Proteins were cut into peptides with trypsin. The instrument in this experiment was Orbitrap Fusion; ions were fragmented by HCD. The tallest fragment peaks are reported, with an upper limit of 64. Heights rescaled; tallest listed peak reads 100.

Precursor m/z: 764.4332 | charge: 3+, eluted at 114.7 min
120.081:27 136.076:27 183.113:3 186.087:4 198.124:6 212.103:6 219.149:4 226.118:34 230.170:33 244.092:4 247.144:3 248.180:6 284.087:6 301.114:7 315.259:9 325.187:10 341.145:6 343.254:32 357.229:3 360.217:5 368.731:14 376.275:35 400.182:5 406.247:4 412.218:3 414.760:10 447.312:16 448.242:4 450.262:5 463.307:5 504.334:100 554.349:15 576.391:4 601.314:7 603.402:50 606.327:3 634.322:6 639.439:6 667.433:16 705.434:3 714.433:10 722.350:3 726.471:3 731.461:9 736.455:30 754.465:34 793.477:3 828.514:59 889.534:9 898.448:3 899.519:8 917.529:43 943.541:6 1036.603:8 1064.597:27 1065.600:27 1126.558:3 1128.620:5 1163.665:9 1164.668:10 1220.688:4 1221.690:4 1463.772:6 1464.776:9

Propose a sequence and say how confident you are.
(+229.16)-LPNLSYFVGQDPQVGAK(+229.16)
Match confidence: 99%

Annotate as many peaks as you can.
immonium F 120.081 | immonium Y 136.076 | internal-GQ 186.087 | internal-PQ-CO 198.124 | internal-PN 212.103 | internal-FV-CO 219.149 | internal-PQ 226.118 | whole tag 230.170 | internal-QD 244.092 | internal-FV 247.144 | internal-GQD 301.114 | a1 315.259 | internal-PNL 325.187 | internal-QDP 341.145 | b1 343.254 | y1 376.275 | internal-VGQD 400.182 | y6-NH3^2+ 406.247 | internal-PNLS 412.218 | y6^2+ 414.760 | y2 447.312 | y3 504.334 | b3 554.349 | y4 603.402 | a4 639.439 | b4 667.433 | y5-NH3 714.433 | internal-PNLSYF 722.350 | a5 726.471 | y5 731.461 | b5-H2O 736.455 | b5 754.465 | y6 828.514 | a6 889.534 | b6-H2O 899.519 | b6 917.529 | y7 943.541 | a7 1036.603 | b7 1064.597 | b7 isotope 1065.600 | y9 1128.620 | b8 1163.665 | b8 isotope 1164.668 | b9 1220.688 | b9 isotope 1221.690 | b11 1463.772 | b11 isotope 1464.776

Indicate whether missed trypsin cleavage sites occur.
No missed cleavages.

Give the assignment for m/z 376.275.
That peak, m/z 376.275, is y1: the last residue (K), charge 1+.

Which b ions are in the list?
b1, b3, b4, b5, b6, b7, b8, b9 and b11.